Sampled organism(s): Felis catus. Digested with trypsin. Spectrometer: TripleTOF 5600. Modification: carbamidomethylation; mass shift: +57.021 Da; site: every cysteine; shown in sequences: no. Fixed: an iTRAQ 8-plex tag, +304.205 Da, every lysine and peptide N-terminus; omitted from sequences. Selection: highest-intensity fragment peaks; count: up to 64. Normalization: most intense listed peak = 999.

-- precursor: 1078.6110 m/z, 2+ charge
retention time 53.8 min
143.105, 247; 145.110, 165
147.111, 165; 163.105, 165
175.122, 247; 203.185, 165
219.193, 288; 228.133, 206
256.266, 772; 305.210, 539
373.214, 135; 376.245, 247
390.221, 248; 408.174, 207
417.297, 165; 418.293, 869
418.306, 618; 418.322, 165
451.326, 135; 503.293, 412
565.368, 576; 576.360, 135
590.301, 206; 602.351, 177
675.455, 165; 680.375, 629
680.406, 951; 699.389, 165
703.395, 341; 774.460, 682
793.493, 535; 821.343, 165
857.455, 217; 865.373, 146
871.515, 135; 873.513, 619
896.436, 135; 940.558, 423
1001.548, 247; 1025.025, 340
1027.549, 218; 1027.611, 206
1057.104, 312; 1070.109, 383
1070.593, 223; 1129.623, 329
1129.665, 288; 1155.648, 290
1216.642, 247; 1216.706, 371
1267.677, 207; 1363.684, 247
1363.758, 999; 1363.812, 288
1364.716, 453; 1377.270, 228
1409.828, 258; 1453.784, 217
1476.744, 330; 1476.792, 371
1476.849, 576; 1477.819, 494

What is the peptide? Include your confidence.
LFDIFSQQVATVIQSR
Est. probability: 99%
Other contenders: none close

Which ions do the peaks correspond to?
y12 1363.758
b3 680.406
b1 418.293
y7 774.460
y8 873.513
b2 565.368
intact tag 305.210
b5 940.558
y4 503.293
parent-17^2 1070.109
y13 1476.792
y10 1129.623
b7 1155.648
y1 175.122
y11 1216.642
b10 1453.784
y5 602.351

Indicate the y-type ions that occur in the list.
y1, y4, y5, y7, y8, y10, y11, y12 and y13.

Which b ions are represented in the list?
b1, b2, b3, b5, b7 and b10.

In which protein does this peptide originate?
Vacuolar protein sorting-associated protein 35 (VPS35, A0ABI7W6R7), residues 339 to 354.